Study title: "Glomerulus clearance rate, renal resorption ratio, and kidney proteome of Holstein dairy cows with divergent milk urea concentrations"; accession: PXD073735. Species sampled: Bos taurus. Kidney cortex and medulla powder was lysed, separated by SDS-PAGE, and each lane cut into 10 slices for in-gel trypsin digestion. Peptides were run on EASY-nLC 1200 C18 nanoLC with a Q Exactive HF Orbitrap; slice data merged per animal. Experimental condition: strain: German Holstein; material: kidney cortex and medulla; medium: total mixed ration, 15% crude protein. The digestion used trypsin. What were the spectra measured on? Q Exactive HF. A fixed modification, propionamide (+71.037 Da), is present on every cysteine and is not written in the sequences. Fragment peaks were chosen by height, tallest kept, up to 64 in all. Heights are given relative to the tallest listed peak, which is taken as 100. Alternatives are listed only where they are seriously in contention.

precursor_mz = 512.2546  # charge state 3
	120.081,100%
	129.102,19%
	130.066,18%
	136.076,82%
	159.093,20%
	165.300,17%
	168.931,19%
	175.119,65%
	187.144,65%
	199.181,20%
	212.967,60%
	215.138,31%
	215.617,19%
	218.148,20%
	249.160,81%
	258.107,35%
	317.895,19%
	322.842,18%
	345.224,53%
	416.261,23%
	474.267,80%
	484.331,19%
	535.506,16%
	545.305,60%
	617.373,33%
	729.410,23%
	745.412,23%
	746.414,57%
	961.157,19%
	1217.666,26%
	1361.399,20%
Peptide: TLEQQENFAEVAR
P(correct): 90%
Runners-up: -
Modifications: none
Precursor mass error: -0.2 ppm
Cleavages seen: 5 of 12
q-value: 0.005
Protein: Ankyrin 2 (ANK2, A0AAA9T728)
Location: 1404-1416
Measured neutral mass: 1533.742 Da
Peak identities: 120.08 = immonium F, 175.12 = y1+, 187.14 = a2+, 215.14 = b2+, 345.22 = y3+, 474.27 = y4+, 545.31 = y5+